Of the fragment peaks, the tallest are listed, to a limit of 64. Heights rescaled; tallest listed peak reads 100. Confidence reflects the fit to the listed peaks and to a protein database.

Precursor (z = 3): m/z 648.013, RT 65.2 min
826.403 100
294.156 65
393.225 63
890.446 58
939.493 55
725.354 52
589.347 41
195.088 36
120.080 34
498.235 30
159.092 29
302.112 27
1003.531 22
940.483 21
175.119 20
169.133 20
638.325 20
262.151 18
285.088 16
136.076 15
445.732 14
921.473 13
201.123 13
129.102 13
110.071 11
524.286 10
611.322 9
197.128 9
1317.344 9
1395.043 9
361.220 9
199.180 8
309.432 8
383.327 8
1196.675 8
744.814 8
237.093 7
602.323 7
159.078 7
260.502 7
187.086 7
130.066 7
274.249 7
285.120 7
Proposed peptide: GHVVPVWDILTSNYVSR
Confidence: confident, 99%
Mods: none; Calculated monoisotopic mass: 1941.0108 Da; Bond coverage: 13 of 16; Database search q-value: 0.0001; Species: Mus musculus; Residues whose order the peaks leave open: G1-H2, P5-V6, W7-D8
Fragment assignments:
| m/z | ion |
|---|---|
| 110.071 | Imm-H |
| 136.076 | Imm-Y |
| 159.092 | Imm-W |
| 169.133 | int VP-CO |
| 175.119 | y1 |
| 195.088 | b2 |
| 197.128 | int VP |
| 262.151 | y2 |
| 294.156 | b3 |
| 302.112 | int WD |
| 361.220 | y3 |
| 393.225 | b4 |
| 445.732 | b8(2+) |
| 498.235 | int PVWD |
| 524.286 | y4 |
| 589.347 | b6 |
| 611.322 | int PVWDI |
| 638.325 | y5 |
| 725.354 | y6 |
| 826.403 | y7 |
| 890.446 | b8 |
| 921.473 | y8-H2O |
| 939.493 | y8 |
| 1003.531 | b9 |

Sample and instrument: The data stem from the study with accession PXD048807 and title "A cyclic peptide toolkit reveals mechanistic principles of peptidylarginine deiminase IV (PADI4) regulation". The sample analysed here came from Mus musculus. Sample details: strain: E14 mouse embryonic stem cells; material: cell lysate; genotype: stable expression of human PADI4; extract: cyclic peptide pull-down. The enzyme used for digestion was trypsin. Spectra from Q Exactive, fragmentation method HCD.